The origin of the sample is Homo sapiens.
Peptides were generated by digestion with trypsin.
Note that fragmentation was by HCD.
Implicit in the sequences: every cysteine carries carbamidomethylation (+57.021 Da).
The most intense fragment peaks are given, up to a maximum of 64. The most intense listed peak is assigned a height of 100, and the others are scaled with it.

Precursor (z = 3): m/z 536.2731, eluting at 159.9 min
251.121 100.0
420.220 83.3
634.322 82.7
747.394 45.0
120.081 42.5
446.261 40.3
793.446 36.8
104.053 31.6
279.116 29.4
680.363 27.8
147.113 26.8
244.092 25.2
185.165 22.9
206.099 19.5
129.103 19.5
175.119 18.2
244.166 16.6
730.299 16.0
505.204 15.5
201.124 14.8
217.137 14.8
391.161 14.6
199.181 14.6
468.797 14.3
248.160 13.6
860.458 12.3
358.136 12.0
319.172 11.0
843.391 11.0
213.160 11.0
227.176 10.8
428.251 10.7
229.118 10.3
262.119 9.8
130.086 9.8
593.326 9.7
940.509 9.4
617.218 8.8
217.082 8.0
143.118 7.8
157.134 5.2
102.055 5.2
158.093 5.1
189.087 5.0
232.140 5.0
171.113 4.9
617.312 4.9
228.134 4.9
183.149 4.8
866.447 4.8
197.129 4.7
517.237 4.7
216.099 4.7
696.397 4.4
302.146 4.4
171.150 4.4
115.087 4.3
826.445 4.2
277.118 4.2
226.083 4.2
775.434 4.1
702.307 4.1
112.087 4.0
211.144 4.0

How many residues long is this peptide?
A total of 14 residues.

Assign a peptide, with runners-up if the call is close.
* NENFEIIIVDTSGR (99%)

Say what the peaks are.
[(102.055, "imm E"), (112.087, "imm R-NH3"), (120.081, "imm F"), (158.093, "y1-NH3"), (175.119, "y1"), (216.099, "a2"), (226.083, "b2-H2O"), (232.140, "y2"), (244.092, "b2"), (302.146, "y3-NH3"), (319.172, "y3"), (358.136, "b3"), (391.161, "int. ENF"), (420.220, "y4"), (505.204, "b4"), (517.237, "y5-H2O"), (617.218, "b5-NH3"), (634.322, "y6"), (730.299, "b6-NH3"), (747.394, "y7"), (843.391, "b7-NH3")]

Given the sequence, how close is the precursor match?
By calculation the m/z is 536.2739, which means an error of -1.5 ppm.